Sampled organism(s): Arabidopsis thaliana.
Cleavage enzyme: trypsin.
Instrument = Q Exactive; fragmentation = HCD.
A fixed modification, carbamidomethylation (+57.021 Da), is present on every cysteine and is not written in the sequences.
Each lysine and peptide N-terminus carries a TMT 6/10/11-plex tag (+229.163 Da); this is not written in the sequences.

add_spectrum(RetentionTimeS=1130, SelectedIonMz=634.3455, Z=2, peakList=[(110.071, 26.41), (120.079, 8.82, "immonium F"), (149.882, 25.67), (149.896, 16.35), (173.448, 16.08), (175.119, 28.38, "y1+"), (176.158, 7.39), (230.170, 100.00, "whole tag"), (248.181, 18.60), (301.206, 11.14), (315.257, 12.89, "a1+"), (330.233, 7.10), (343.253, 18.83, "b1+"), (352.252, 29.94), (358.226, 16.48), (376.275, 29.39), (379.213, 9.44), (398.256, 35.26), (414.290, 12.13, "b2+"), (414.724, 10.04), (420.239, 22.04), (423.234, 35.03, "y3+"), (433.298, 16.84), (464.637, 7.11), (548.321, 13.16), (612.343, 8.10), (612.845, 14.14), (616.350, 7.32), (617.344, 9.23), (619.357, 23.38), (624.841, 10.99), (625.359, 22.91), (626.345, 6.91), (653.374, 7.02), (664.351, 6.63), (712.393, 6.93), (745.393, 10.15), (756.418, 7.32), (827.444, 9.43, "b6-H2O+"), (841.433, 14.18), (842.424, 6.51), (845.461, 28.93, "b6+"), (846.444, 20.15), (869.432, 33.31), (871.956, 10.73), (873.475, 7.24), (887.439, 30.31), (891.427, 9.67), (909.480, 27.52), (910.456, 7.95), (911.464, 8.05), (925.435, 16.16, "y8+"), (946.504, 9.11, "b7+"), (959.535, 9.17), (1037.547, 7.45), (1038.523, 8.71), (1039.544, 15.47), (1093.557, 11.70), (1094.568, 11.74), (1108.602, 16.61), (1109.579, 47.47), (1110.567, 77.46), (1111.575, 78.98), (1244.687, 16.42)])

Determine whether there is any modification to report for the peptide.
Modifications to report: none.

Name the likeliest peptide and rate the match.
LATQSDTFR [very high, 98%]

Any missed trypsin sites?
There are none.

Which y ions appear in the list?
y1, y3 and y8.

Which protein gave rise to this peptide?
Flavin-containing monooxygenase FMO GS-OX5 (FMOGS-OX5, A8MRX0), residues 419 to 427.